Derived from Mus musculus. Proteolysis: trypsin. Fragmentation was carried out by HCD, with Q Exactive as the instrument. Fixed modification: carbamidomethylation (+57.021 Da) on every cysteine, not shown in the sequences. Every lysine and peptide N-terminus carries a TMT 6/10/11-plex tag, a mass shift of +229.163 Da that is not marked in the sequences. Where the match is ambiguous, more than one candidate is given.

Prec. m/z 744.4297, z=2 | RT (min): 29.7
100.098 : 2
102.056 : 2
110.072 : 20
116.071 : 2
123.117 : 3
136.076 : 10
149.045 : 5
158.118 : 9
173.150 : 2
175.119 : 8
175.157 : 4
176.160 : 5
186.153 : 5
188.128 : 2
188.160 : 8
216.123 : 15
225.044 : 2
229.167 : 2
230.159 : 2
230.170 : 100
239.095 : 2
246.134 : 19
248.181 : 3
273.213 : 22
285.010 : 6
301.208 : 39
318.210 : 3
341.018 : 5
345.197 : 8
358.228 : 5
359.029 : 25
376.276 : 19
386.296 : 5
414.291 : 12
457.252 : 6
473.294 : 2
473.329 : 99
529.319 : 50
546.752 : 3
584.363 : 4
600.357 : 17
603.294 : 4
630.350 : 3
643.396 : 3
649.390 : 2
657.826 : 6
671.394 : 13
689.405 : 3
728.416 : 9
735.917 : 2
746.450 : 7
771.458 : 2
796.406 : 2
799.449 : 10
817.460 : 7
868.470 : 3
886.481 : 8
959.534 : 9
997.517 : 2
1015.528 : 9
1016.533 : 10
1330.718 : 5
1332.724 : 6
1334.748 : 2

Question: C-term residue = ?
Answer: It is lysine (K).

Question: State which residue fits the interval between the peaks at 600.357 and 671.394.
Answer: The spacing of 71.037 matches alanine (A), whose residue mass is 71.037.

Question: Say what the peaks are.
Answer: y1 = 376.276 | y2 = 473.329 | y4 = 689.405 | y6 = 817.460 | y8 = 959.534 | b1 = 301.208 | b2 = 414.291 | b3 = 529.319 | b4 = 600.357 | b5 = 671.394 | b6 = 728.416 | b7 = 799.449 | b8 = 886.481 | b9 = 1015.528 | y3-18 = 584.363 | b8-18 = 868.470 | b9-18 = 997.517 | a1 = 273.213 | a2 = 386.296 | a5 = 643.396 | a7 = 771.458 | precursor-17^2 = 735.917 | imm(E) = 102.056 | intact tag = 230.170 | b9 isotope = 1016.533

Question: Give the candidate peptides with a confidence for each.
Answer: AIN[Deamidated]AAGASEPK
Certainty: 0.99

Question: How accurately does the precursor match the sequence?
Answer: The m/z calculates to 744.4271, so the error is +3.5 ppm.

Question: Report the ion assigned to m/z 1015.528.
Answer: m/z 1015.528 represents b9, namely the first 9 residues (AINAAGASE), charge 1+.

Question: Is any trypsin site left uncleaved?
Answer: Count: 0.

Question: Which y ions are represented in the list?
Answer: y1, y2, y4, y6 and y8.